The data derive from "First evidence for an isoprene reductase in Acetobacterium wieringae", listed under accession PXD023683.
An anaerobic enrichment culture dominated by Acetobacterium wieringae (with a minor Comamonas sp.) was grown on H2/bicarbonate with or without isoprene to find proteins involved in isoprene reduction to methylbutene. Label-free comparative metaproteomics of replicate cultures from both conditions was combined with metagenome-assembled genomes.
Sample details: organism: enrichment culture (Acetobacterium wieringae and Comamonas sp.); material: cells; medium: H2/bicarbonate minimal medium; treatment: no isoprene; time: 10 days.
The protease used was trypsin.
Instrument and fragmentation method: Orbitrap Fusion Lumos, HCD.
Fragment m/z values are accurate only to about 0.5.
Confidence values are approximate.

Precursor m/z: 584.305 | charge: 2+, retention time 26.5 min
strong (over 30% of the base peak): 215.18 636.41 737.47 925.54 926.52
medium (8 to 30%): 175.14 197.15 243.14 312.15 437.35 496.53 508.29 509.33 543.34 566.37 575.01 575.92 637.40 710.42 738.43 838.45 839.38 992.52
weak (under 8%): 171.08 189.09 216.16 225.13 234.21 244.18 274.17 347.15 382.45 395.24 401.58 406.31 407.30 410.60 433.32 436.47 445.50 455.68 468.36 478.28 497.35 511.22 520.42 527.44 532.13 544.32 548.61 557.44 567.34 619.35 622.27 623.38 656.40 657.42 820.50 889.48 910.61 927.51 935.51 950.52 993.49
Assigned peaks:
ion	m/z
y1	175.14
a2	215.18
b2-18	225.13
b2	243.14
y2	274.17
b3-18	312.15
y3	437.35
y4	508.29
y4+i	509.33
y5-17	619.35
y5	636.41
y5+i	637.40
y6	737.47
y6+i	738.43
y7-18	820.50
y7	838.45
y7+i	839.38
y8	925.54
y8+i	926.52
b9	993.49
Best match: EISTTQAYVR
Match confidence: very strong
Modified residues: none; Molecular formula: C50H82N14O18; Matched intensity: 60%; Bond coverage: 8 of 9